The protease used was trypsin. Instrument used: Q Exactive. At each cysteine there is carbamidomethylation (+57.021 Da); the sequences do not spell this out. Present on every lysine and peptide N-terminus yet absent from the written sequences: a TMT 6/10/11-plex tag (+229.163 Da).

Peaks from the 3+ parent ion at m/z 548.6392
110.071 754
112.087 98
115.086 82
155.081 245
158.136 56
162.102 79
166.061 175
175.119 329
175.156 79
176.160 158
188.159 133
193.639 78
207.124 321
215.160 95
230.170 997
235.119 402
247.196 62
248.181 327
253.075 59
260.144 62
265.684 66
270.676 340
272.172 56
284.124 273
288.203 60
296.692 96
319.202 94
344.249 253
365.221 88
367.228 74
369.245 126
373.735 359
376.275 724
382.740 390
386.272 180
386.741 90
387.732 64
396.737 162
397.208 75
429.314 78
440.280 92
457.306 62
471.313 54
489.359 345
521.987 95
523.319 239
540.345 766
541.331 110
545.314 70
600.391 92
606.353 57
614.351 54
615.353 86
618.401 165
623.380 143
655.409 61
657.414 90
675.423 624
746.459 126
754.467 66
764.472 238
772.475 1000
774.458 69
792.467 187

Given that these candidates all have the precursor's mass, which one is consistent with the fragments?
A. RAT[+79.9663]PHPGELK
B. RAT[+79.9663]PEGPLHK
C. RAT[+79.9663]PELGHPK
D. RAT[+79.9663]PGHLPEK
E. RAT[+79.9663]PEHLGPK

RAT[+79.9663]PHPGELK (A). Series b and y, matched ions: 9 for A, 4 for B, 4 for C, 4 for D and 4 for E.

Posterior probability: 99%
Fragment matches:
m/z 376.275: y1
m/z 489.359: y2
m/z 618.401: y3
m/z 675.423: y4
m/z 772.475: y5
m/z 386.741: y5++
m/z 386.272: b1
m/z 193.639: b1++
m/z 457.306: b2
m/z 600.391: y3-H2O
m/z 657.414: y4-H2O
m/z 754.467: y5-H2O
m/z 545.314: y8-H3PO4++
m/z 440.280: b2-NH3
m/z 540.345: b3-H3PO4
m/z 270.676: b3-H3PO4++
m/z 319.202: b4-H3PO4++
m/z 774.458: b5-H3PO4
m/z 387.732: b5-H3PO4++
m/z 429.314: a2
m/z 155.081: internal PG
m/z 207.124: internal PH-CO
m/z 235.119: internal PH
m/z 284.124: internal PGE
m/z 397.208: internal PGEL
m/z 110.071: immonium H
m/z 112.087: immonium R-NH3
m/z 230.170: cleaved tag